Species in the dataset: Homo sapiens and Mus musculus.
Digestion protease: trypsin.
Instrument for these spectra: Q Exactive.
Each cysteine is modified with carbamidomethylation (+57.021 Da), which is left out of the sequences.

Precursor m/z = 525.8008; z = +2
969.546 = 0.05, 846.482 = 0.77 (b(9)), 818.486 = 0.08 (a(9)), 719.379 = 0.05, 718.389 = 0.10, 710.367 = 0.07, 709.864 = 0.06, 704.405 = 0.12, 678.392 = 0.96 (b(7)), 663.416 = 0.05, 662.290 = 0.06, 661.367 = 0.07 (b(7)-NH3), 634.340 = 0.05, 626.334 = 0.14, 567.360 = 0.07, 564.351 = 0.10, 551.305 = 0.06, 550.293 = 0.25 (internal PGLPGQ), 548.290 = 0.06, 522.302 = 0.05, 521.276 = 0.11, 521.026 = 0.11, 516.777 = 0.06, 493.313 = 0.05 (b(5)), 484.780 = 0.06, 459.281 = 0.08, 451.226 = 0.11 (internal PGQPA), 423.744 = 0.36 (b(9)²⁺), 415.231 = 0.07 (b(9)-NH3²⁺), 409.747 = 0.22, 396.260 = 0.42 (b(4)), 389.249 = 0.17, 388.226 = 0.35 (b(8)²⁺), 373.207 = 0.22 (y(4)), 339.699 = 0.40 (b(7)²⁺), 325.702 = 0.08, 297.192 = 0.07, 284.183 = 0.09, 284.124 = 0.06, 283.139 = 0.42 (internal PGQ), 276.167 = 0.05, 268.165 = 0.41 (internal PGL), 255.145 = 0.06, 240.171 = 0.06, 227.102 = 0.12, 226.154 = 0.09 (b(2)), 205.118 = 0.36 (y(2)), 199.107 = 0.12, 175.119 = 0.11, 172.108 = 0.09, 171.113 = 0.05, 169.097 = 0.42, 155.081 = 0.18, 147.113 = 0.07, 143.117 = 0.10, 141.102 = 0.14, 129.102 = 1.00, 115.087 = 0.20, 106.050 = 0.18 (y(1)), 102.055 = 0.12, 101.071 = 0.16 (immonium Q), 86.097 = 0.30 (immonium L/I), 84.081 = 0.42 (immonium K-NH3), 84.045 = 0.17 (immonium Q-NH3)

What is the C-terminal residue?
Residue: serine (S).

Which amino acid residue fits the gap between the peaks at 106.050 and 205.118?
Observed 99.068, residue mass 99.068, matched to valine (V).

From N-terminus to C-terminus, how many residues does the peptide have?
Residues: 11.

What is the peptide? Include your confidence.
KPGLPGQPAVS 99%